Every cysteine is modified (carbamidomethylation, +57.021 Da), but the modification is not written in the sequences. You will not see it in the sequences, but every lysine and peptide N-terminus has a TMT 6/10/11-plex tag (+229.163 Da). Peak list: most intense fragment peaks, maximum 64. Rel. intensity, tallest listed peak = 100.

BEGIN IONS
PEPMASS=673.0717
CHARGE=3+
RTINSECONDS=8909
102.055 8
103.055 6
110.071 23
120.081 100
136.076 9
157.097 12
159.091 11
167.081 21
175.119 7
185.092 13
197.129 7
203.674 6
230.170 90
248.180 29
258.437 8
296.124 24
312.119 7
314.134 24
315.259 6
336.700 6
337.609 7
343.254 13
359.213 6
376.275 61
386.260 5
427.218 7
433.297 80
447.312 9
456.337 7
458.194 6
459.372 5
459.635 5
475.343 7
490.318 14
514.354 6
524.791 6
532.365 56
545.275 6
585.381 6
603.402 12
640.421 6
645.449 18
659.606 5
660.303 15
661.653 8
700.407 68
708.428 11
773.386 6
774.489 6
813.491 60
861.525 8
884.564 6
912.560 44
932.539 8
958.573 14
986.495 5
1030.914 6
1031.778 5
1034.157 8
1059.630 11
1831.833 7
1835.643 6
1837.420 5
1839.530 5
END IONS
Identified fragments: 102.055 = immonium E, 120.081 = immonium F, 157.097 = internal VG, 167.081 = internal PS-H2O, 185.092 = internal PS, 230.170 = intact tag, 296.124 = internal PSE-H2O, 314.134 = internal PSE, 315.259 = a1+, 343.254 = b1+, 376.275 = y1+, 427.218 = internal PSEI, 433.297 = y2+, 456.337 = b2+, 514.354 = y3-H2O+, 532.365 = y3+, 585.381 = b3+, 645.449 = y4+, 700.407 = b4+, 774.489 = y5+, 813.491 = b5+, 861.525 = y6+, 884.564 = a6+, 912.560 = b6+, 958.573 = y7+, 1059.630 = b7+
Leading candidate: ILEDLVFPSEIVGK [99%]
Calculated mass: 2016.1913 Da | Precursor error: +1.0 ppm | Explained intensity: 71% | Bond coverage: 13 of 13 | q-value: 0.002 | Protein: Small ribosomal subunit protein eS7 (Rps7, P62082) | Position in protein: 129-142 | Protein's organism: Mus musculus | Termini: one end was not made by the enzyme

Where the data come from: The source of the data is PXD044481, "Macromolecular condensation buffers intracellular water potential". The sample was taken from Mus musculus. Primary mouse lung fibroblasts were adapted for two weeks to different temperatures and medium osmolarities to study proteome and phosphoproteome adaptation to changes in water potential. Ten samples (five conditions in duplicate) were TMT-labelled, pooled and fractionated. Recorded for this sample: material: primary lung fibroblasts; tmt channels: control, hypoosmotic, hyperosmotic, low temperature, high temperature (duplicates) mixed in one run. The proteins had been digested by trypsin. Fragmentation by HCD; spectra measured on Q Exactive.